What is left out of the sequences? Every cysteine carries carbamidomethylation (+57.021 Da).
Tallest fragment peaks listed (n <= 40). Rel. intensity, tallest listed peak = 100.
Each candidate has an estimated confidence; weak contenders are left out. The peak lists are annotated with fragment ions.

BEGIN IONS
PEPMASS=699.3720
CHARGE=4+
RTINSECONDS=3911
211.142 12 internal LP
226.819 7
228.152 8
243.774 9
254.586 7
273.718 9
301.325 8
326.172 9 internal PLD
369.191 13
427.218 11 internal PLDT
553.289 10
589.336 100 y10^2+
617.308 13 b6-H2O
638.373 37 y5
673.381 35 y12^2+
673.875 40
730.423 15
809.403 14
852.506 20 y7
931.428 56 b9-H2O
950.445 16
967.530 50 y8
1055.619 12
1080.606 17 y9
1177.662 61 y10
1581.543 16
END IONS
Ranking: {"EPAIHSEGQWVTLPAPLDTINVHLR with an M+1 precursor": 0.90}
Mods: none | Molecular formula: C126H197N35O37 | Theoretical neutral mass: 2792.4610 Da | Share of listed intensity explained: 70% | Taxon: Homo sapiens | Neutral mass: 2793.459 Da (M+1 peak)

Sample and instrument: The sample was prepared from Homo sapiens. Sample conditions: material: urine; method: MStern blot, Q Exactive, 75 min gradient, DDA. The peptides result from digestion with trypsin. Fragmentation by HCD.